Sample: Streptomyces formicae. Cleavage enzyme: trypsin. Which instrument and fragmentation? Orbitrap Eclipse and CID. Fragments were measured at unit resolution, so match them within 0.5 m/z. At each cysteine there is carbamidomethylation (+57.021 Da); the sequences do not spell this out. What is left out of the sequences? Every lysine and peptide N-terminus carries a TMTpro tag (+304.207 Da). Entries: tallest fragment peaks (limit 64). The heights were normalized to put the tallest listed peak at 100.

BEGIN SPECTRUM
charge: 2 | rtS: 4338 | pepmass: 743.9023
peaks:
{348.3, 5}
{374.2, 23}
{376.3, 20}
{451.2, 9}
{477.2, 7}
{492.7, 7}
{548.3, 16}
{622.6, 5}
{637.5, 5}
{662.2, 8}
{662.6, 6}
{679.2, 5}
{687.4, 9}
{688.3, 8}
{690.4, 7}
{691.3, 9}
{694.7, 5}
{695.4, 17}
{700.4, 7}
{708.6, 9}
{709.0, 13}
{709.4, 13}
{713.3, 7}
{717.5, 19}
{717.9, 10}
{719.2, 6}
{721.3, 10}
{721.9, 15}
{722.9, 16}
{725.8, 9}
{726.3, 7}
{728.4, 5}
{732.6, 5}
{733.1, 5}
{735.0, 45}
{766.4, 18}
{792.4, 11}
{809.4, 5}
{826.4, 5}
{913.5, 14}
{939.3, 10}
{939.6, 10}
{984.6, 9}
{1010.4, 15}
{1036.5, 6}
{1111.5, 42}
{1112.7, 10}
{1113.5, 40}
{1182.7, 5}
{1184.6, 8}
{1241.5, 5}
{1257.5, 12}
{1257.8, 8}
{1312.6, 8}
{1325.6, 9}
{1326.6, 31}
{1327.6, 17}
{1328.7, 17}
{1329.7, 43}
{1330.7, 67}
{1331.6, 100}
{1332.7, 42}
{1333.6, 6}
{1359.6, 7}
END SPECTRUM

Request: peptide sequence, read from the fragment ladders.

Precursor m/z 743.9023 at 2+ works out to 1485.790 Da neutral mass.

y series, C-terminal residue first, counted from water plus a proton (19.018):
y 374.2: +355.2 = unidentified residues
y 721.3: +347.1 = unidentified residues
y 792.4: +71.1 = A
y 939.3: +146.9 = F
y 1010.4: +71.1 = A
y 1111.5: +101.1 = T
Difference between MH+ and the last y ion: 375.3 = A with the terminal +304.21

The b series goes from the N-terminus, and its starting value is a proton (1.007):
b1 376.3: +375.3 = A with the terminal +304.21
b2 477.2: +100.9 = T
b3 548.3: +71.1 = A
b4 695.4: +147.1 = F
b5 766.4: +71.0 = A
b6 913.5: +147.1 = F
b7 984.6: +71.1 = A
b8 1113.5: +128.9 = E
b9 1184.6: +71.1 = A
b10 1241.5: +56.9 = G
b11 1312.6: +71.1 = A
From: last b ion; to: whole peptide (MH+ - H2O); difference: 156.2 = R

ATAFAFAEAGAR is the matched peptide, and its calculated mass is 1485.790 Da.

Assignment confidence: 0.99
Fragment matches: p-H2O(2+) 735.0, y11 1111.5, b8 1113.5, y4 374.2, b1 376.3, b5 766.4, b4 695.4, b3 548.3, y10 1010.4, b6 913.5, y8 792.4, y7 721.3, y11 iso1 1112.7, y9 939.3, b7 984.6, b11 1312.6, b9 1184.6, b2 477.2, a1 348.3, b10 1241.5